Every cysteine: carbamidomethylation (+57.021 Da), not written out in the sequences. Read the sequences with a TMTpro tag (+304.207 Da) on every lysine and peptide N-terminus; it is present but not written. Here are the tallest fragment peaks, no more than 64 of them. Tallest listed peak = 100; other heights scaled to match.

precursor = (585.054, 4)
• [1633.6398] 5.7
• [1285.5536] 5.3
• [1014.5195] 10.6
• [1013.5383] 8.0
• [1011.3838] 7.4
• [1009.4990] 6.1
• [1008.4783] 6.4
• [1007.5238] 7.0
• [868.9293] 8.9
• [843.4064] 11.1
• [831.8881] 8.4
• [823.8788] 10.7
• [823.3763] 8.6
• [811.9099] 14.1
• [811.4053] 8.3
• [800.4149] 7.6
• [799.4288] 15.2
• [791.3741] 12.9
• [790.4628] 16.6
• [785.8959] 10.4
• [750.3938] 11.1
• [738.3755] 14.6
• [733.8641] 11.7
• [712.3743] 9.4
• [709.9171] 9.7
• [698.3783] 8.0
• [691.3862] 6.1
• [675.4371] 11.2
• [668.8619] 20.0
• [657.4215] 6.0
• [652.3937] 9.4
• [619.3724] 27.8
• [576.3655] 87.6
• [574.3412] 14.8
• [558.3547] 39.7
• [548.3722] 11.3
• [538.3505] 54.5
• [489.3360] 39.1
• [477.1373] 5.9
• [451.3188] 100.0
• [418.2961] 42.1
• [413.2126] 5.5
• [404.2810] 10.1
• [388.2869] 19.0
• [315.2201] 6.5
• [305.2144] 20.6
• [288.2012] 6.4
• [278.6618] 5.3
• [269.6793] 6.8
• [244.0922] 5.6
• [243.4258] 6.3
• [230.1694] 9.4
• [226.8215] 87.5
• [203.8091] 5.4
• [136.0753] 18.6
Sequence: LASVDQFRDSM[+15.9949]DNSK
Match confidence: 99%
Modified residues: oxidation on M11
Monoisotopic mass: 2336.1928 Da
Bonds covered: 11 of 14
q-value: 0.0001
Order not fixed by the main ion series: Q6-D9
Annotated peaks: 451.3188 is y1 | 538.3505 is y2 | 269.6793 is y2^2 | 652.3937 is y3 | 831.8881 is y11^2 | 418.2961 is b1 | 489.3360 is b2 | 576.3655 is b3 | 675.4371 is b4 | 790.4628 is b5 | 668.8619 is b9^2 | 712.3743 is b10^2 | 785.8959 is b11^2 | 843.4064 is b12^2 | 750.3938 is y4-NH3 | 823.3763 is y11-NH3^2 | 558.3547 is b3-H2O | 657.4215 is b4-H2O | 548.3722 is a3 | 244.0922 is internal DQ | 305.2144 is cleaved tag | 823.8788 is y11-NH3^2 isotope

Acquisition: The peptides come from proteins digested with trypsin. The mass spectrometer used for acquisition was Orbitrap Fusion Lumos.